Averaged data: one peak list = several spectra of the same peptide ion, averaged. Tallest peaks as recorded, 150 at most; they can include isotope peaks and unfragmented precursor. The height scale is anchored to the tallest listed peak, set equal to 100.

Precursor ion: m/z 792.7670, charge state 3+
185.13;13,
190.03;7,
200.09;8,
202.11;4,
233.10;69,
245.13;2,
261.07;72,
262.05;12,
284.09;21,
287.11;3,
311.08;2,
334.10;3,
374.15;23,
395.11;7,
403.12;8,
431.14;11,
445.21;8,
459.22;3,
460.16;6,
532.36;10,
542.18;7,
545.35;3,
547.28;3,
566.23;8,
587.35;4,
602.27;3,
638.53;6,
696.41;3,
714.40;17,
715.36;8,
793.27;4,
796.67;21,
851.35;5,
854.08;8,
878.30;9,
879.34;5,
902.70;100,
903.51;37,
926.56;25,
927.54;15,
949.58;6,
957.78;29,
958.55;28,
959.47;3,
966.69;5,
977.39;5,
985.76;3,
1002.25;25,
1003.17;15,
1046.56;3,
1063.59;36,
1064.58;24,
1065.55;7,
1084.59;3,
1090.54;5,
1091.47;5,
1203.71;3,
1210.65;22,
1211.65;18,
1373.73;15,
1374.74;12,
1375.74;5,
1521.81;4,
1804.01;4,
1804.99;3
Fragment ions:
ion	m/z
y6	714.40
y8 +VL	926.56
y9 +H	1063.59
y9 2+	532.36
y10 +F	1210.65
y11 +Y	1373.73
y13 2+ +AF	796.67
y14 2+ +D	854.08
y15 +P	1804.01
y15 2+	902.70
y15 3+	602.27
y16 2+ +Q	966.69
y17 2+ +A	1002.25
b2 +LF	261.07
b3 +L	374.15
b4 +A	445.21
b5 2+ +Q	287.11
y6-H2O	696.41
y9-NH3	1046.56
a2	233.10
a5	545.35
y16-H2O 2+ or y16-NH3 2+	957.78
y6 isotope	715.36
y8 isotope	927.54
y9 isotope	1064.58
y10 isotope	1211.65
y11 isotope	1374.74
y15 isotope	1804.99
Candidate sequences:
  LFLAQPDAFYFHVLQQGLLR - 0.99
Modifications: none
Elemental formula: C115H170N28O27
Calculated monoisotopic mass: 2375.2790 Da
Matched intensity: 67%
Residues whose order the peaks leave open: L1-F2, A8-F9, V13-L14, Q15-R20

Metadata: The sample was taken from Zea mays. Fragmentation technique: HCD. Expect fragment mass errors of up to 0.5 m/z.